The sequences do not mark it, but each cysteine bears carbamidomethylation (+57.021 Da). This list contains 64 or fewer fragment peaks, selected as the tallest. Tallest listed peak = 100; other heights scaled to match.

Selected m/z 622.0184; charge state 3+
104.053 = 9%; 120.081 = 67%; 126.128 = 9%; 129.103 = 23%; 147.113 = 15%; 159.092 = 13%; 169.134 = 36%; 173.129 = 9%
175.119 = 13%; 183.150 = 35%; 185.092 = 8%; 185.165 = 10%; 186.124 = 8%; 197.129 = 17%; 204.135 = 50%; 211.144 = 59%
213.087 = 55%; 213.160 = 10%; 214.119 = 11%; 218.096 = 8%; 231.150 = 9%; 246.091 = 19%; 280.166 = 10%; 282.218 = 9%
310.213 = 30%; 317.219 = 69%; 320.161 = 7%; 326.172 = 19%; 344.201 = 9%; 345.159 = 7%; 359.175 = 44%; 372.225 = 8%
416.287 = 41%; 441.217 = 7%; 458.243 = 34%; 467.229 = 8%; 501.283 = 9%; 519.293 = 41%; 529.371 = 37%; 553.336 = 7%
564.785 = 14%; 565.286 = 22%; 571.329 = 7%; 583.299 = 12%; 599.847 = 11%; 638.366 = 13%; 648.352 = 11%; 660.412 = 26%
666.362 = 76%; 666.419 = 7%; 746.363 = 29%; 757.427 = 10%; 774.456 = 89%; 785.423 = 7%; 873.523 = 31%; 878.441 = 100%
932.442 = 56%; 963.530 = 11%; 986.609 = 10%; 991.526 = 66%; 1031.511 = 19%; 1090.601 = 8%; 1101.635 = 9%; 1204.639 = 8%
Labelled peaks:
* 147.113 = y1
* 204.135 = y2
* 317.219 = y3
* 416.287 = y4
* 529.371 = y5
* 660.412 = y6
* 774.456 = y7
* 873.523 = y8
* 986.609 = y9
* 1101.635 = y10
* 599.847 = y11++
* 372.225 = b4
* 519.293 = b5
* 666.362 = b6
* 878.441 = b8
* 991.526 = b9
* 1090.601 = b10
* 1204.639 = b11
* 129.103 = y1-H2O
* 186.124 = y2-H2O
* 757.427 = y7-NH3
* 501.283 = b5-H2O
* 648.352 = b6-H2O
* 638.366 = a6
* 963.530 = a9
* 185.092 = internal-PD-CO
* 185.165 = internal-LV-CO
* 213.087 = internal-PD
* 213.160 = internal-LV
* 214.119 = internal-VN
* 218.096 = internal-NM-CO
* 246.091 = internal-NM
* 320.161 = internal-TAF
* 326.172 = internal-PDL
* 344.201 = internal-MLV
* 345.159 = internal-VNM
* 359.175 = internal-NML
* 458.243 = internal-LVNM
* 467.229 = internal-TAFF
* 104.053 = imm(M)
* 120.081 = imm(F)
ID: KATAFFPDLVNMLVLGK (99%)
Mods: none; Chemical formula: C88H142N20O22S; From protein: Protein-arginine deiminase type-3 (PADI3, Q9ULW8); Residues: 579-595; Taxon: Homo sapiens

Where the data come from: This one is from Homo sapiens. Sample conditions: material: bladder tissue; method: LC-MS/MS, Q Exactive HF. The protein sample was treated with trypsin for digestion. Note that fragmentation was by HCD.